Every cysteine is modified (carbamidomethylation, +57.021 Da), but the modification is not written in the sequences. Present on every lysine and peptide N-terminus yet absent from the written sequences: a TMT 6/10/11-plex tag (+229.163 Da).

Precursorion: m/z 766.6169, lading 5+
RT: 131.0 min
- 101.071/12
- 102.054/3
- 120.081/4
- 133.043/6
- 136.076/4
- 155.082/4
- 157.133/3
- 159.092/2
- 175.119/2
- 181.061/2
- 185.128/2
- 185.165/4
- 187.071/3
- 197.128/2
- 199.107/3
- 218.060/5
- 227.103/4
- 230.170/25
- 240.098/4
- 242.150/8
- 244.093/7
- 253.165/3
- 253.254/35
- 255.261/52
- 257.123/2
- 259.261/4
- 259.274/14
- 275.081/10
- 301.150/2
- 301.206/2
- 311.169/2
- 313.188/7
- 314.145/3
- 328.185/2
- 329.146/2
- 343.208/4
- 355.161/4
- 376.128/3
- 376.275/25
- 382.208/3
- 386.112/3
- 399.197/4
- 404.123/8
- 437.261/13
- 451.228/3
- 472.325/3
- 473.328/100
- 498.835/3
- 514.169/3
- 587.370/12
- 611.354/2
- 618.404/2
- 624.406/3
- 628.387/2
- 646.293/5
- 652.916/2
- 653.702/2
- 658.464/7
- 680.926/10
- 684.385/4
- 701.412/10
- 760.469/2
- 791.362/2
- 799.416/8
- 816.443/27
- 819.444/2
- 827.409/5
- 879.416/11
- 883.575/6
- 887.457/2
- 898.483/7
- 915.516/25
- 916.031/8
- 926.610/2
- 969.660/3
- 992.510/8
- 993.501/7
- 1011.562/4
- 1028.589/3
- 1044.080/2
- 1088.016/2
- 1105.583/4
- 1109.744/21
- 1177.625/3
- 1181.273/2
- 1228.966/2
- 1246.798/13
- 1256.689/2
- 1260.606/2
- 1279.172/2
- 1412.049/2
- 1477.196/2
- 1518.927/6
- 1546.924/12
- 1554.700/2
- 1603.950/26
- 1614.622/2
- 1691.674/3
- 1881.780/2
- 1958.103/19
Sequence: AKPQILHGGWGPEQQCGGELQALVDNNPK 0.99
Mods: only the fixed ones; Monoisotopic mass: 3828.0350 Da; Error: +3.4 ppm; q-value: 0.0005; Order taken from the database: P3-Q4, P12-Q14, Q15-A22
Marked peaks: y(1) = 376.275 | y(2) = 473.328 | y(3) = 587.370 | y(4) = 701.412 | y(5) = 816.443 | y(6) = 915.516 | y(7) = 1028.589 | b(1) = 301.206 | b(2) = 658.464 | b(4) = 883.575 | b(5)^2 = 498.835 | b(6) = 1109.744 | b(7) = 1246.798 | b(9)^2 = 680.926 | b(10) = 1546.924 | b(11) = 1603.950 | b(14) = 1958.103 | y(4)-NH3 = 684.385 | y(5)-NH3 = 799.416 | y(6)-NH3 = 898.483 | y(7)-NH3 = 1011.562 | a(10) = 1518.927 | internal GP = 155.082 | internal AL-CO = 157.133 | internal AL = 185.128 | internal GE = 187.071 | internal PE-CO = 199.107 | internal CG = 218.060 | internal PE = 227.103 | internal QI = 242.150 | internal GGE = 244.093 | internal QQ = 257.123 | internal CGG = 275.081 | internal LQA = 313.188 | internal LVD = 328.185 | internal VDN = 329.146 | internal PEQ = 355.161 | internal CGGE = 404.123 | immonium Q = 101.071 | immonium E = 102.054 | immonium C(cam) = 133.043 | immonium W = 159.092 | cleaved tag = 230.170

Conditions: Origin (species): Mytilus galloprovincialis. Sample conditions: run type: fraction series; material: hemocytes; tmt mix: 5 control and 5 Vibrio splendidus infected pools; fraction: high pH fraction 6. The protein sample was treated with trypsin for digestion. These spectra were measured on LTQ Orbitrap Elite.